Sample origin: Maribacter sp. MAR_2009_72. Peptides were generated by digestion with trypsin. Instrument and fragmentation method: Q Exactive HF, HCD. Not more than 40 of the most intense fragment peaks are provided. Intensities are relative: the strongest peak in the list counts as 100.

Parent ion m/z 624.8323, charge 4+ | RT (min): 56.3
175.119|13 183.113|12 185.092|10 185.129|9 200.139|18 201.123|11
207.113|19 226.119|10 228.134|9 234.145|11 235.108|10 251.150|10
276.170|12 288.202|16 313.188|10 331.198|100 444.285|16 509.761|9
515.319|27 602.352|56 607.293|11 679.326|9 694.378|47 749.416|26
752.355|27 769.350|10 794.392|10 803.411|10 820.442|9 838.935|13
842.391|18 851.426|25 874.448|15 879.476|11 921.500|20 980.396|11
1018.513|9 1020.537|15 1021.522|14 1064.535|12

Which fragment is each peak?
| m/z | ion |
|---|---|
| 234.15 | y2 |
| 331.20 | y3 |
| 444.29 | y4 |
| 515.32 | y5 |
| 602.35 | y6 |
| 749.42 | y7 |
| 1020.54 | y10 |
| 276.17 | b2 |
| 803.41 | b14^2 |
| 838.94 | b15^2 |
| 874.45 | b16^2 |
| 313.19 | y3-18 |
| 185.09 | internal PS |
| 185.13 | internal AL |
| 207.11 | internal FS-28 |
| 235.11 | internal FS |

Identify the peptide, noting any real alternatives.
1) FKQGTTTEQIDKVEAAFSALPSK 99%